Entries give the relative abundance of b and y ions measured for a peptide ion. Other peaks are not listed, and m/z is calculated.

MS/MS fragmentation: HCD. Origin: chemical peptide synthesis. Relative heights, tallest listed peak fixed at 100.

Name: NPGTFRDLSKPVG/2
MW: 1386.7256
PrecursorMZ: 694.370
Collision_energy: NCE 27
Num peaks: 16
175.108 2 y2
212.103 7 b2
272.160 98 y3
400.255 6 y4
487.287 4 y5
558.793 10 b10++
588.822 6 y11++
607.320 14 b11++
637.349 16 y12++
656.854 22 b12++
788.369 8 b7
901.453 5 b8
988.485 11 b9
1018.568 3 y9
1116.580 100 b10
1176.637 5 y11

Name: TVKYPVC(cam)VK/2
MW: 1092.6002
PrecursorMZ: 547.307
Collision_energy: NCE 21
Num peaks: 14
147.113 5 y1
201.123 16 b2
246.181 2 y2
329.218 10 b3
406.212 2 y3
424.720 2 b7++
447.249 100 y7++
492.282 21 b4
496.784 5 y8++
602.333 42 y5
765.396 40 y6
848.433 2 b7
893.491 25 y7
947.502 2 b8

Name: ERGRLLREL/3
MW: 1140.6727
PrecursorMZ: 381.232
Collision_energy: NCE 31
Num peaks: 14
132.102 11 y1
250.140 38 b4++
265.668 3 y4++
286.151 5 b2
306.682 6 b5++
343.172 2 b3
363.224 15 b6++
400.261 3 y6++
417.246 43 y3
428.772 100 y7++
441.275 10 b7++
505.796 5 b8++
530.330 47 y4
643.414 24 y5

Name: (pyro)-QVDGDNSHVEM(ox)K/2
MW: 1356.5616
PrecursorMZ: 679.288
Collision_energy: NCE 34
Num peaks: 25
147.113 61 y1
211.108 66 b2
294.148 100 y2
326.135 51 b3
373.679 8 y6++
383.156 22 b4
423.191 54 y3
430.700 32 y7++
488.214 16 y8++
498.183 21 b5
516.724 58 y9++
522.259 58 y4
574.238 45 y10++
612.226 8 b6
659.318 39 y5
699.258 28 b7
746.350 31 y6
836.317 69 b8
860.393 19 y7
935.385 39 b9
975.420 10 y8
1032.442 10 y9
1064.428 53 b10
1147.468 18 y10
1211.463 6 b11

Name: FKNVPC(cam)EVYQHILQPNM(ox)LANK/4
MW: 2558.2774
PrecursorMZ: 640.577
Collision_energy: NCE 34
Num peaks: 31
147.113 32 y1
261.156 47 y2
276.171 41 b2
293.671 4 b5++
332.193 45 y3
373.686 5 b6++
390.214 31 b3
402.208 54 y7++
432.236 5 y11+++
438.208 13 b7++
445.277 25 y4
487.742 5 b8++
489.282 62 b4
586.335 11 b5
592.312 30 y5
647.850 13 y11++
701.832 38 b11++
706.355 27 y6
746.365 13 b6
758.374 26 b12++
793.411 11 y13++
803.408 100 y7
814.916 20 b13++
842.946 7 y14++
875.408 30 b7
878.946 11 b14++
907.467 5 y15++
931.467 11 y8
974.476 8 b8
1044.551 22 y9
1265.598 8 b10

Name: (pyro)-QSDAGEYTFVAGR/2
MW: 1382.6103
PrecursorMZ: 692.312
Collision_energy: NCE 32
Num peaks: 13
175.119 29 y1
199.071 4 b2
232.140 28 y2
303.178 64 y3
314.098 50 b3
385.135 59 b4
402.246 45 y4
442.157 50 b5
571.199 28 b6
650.362 69 y6
813.425 100 y7
942.468 23 y8
999.489 55 y9

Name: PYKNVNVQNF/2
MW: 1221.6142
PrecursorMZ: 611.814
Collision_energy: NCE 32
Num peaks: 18
166.086 88 y1
261.123 45 b2
280.129 95 y2
358.690 17 b6++
389.218 46 b3
408.188 13 y3
408.224 28 b7++
472.253 31 b8++
503.261 57 b4
507.256 5 y4
529.275 21 b9++
602.330 80 b5
716.373 79 b6
815.441 100 b7
943.500 49 b8
962.505 23 y8
1057.542 7 b9
1125.569 14 y9

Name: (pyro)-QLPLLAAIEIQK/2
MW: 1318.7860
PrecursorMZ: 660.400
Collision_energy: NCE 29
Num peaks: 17
147.113 6 y1
225.123 1 b2
275.171 9 y2
322.176 51 b3
388.255 11 y3
435.260 76 b4
517.298 19 y4
548.344 97 b5
619.381 21 b6
630.382 23 y5
690.419 9 b7
701.419 65 y6
772.456 100 y7
803.503 2 b8
885.540 40 y8
998.624 7 y9
1095.677 2 y10

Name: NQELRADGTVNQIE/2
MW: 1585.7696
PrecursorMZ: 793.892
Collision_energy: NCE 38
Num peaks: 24
148.060 28 y1
243.109 100 b2
261.145 26 y2
372.151 23 b3
389.203 2 y3
414.204 2 b7++
442.715 2 b8++
485.235 5 b4
493.239 10 b9++
503.246 2 y4
542.773 3 b10++
599.794 3 b11++
641.337 17 b5
663.823 11 b12++
712.374 7 b6
827.401 52 b7
884.422 14 b8
985.470 50 b9
1084.538 50 b10
1102.549 5 y10
1198.581 39 b11
1215.633 9 y11
1326.640 16 b12
1344.675 4 y12

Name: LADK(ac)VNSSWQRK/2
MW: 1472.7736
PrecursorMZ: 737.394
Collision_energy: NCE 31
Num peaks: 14
147.113 6 y1
185.128 11 b2
303.214 8 y2
431.272 9 y3
470.261 20 b4
587.820 32 y9++
617.352 8 y4
645.333 44 y10++
680.852 35 y11++
704.384 9 y5
791.416 29 y6
905.459 100 y7
1004.527 54 y8
1289.660 17 y10

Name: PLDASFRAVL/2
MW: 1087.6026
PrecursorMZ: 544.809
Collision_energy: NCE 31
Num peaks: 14
132.102 2 y1
211.144 17 b2
326.171 18 b3
394.208 4 b7++
397.208 3 b4
429.727 7 b8++
479.261 5 b9++
605.377 4 y5
692.409 18 y6
763.446 30 y7
858.447 2 b8
878.473 100 y8
957.515 3 b9
991.557 42 y9

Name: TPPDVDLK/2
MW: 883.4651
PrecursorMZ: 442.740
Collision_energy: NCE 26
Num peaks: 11
147.113 4 y1
199.108 24 b2
260.197 30 y2
343.690 9 y6++
375.224 2 y3
392.216 50 y7++
474.292 7 y4
589.319 4 y5
625.283 7 b6
686.372 100 y6
783.425 5 y7

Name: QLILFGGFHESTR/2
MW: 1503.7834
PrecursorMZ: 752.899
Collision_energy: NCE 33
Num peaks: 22
175.119 9 y1
242.150 73 b2
276.167 3 y2
355.234 60 b3
363.199 16 y3
388.688 1 y6++
417.199 3 y7++
445.709 11 y8++
468.318 6 b4
492.241 12 y4
519.244 25 y9++
575.786 16 y10++
629.300 15 y5
632.328 9 y11++
688.870 2 y12++
776.369 8 y6
833.390 19 y7
890.411 99 y8
1037.480 100 y9
1150.564 78 y10
1263.648 40 y11
1376.732 2 y12